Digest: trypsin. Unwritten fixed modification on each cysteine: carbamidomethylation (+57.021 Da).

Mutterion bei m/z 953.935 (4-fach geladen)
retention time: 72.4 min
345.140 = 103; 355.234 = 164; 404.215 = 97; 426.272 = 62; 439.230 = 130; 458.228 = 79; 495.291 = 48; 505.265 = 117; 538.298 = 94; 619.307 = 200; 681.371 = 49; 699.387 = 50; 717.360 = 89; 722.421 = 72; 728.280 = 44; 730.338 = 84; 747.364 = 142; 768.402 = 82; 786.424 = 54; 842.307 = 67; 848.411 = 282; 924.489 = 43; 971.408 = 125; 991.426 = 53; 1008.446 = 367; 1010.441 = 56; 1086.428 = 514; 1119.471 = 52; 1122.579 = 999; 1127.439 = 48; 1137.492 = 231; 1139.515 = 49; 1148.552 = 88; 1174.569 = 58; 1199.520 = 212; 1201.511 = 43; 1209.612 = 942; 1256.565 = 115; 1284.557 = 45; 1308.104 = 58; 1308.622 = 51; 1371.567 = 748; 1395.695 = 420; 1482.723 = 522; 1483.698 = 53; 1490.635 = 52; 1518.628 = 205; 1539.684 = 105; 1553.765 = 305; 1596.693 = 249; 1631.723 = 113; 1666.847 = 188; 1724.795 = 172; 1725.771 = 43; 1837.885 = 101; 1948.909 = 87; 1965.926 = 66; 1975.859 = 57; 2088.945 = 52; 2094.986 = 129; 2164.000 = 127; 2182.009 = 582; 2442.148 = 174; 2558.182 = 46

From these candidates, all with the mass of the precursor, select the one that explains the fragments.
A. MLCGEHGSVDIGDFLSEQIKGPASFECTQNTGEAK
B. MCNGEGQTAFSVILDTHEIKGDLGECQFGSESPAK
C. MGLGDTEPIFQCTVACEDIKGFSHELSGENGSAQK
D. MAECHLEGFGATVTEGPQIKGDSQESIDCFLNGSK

MLCGEHGSVDIGDFLSEQIKGPASFECTQNTGEAK, option A.

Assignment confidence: confident, 99%
Peaks accounted for: 345.140 internal SEQ; 404.215 y4; 458.228 internal LSEQ; 505.265 y5; 619.307 y6; 728.280 b6; 730.338 y7-17; 747.364 y7; 848.411 y8; 971.408 b9; 991.426 y9-17; 1008.446 y9; 1086.428 b10; 1119.471 y10-18; 1137.492 y10; 1199.520 b11; 1256.565 b24-17^2; 1284.557 y11; 1371.567 b13; 1490.635 a14; 1518.628 b14; 1539.684 y14; 1596.693 y15; 1631.723 b15; 1724.795 y16; 1837.885 y17; 1948.909 y18-17; 1965.926 y18; 1975.859 b18; 2088.945 b19; 2094.986 y19; 2164.000 y20-18; 2182.009 y20; 2442.148 b23
Probably co-isolated: LQLASWSPTSDAIVYTR [z=2] - 355.234 b3; 426.272 b4; 439.230 y3; 538.298 y4; 699.387 b6; 722.421 y6; 1122.579 y10; 1209.612 y11; 1395.695 y12; 1482.723 y13; 1553.765 y14; 1666.847 y15